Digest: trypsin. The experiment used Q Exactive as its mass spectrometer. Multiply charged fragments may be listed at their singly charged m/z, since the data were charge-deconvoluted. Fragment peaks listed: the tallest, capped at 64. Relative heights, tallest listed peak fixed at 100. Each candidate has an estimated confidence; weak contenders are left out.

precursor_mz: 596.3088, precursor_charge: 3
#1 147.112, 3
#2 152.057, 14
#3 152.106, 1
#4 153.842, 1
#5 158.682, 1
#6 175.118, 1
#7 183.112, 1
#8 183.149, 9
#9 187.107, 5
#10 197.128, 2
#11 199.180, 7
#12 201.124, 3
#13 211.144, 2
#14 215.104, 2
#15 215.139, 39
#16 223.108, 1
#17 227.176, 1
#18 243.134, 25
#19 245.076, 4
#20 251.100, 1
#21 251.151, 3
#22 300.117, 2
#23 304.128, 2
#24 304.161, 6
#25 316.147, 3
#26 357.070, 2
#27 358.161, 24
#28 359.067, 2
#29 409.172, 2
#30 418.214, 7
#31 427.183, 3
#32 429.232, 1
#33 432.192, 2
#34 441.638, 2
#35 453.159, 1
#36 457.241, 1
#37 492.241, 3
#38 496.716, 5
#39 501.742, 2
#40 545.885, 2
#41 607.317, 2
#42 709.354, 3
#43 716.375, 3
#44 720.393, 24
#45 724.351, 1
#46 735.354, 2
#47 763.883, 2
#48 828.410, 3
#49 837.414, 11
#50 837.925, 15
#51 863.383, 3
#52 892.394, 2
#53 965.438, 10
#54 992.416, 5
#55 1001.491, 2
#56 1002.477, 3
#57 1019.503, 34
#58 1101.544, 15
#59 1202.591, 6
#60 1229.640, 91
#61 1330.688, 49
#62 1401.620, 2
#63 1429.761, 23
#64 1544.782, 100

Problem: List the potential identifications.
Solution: IEDVTPIPSDC(cam)TRRK (confidence 99%)

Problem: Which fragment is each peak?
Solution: y1 (147.112); int. VT-H2O (183.112); int. PI-CO (183.149); int. DV-CO (187.107); int. VT (201.124); int. PI (211.144); int. DV (215.104); a2 (215.139); b2 (243.134); int. ED (245.076); int. PSD (300.117); int. DVT (316.147); b3 (358.161); y6^2 (418.214); y8-NH3^2 (501.742); y5 (720.393); y13-H2O^2 (763.883); y14-H2O^2 (828.410); y14^2 (837.414); y8-H2O (1001.491); y8-NH3 (1002.477); y8 (1019.503); y10 (1229.640); y11 (1330.688); y12 (1429.761); y13 (1544.782)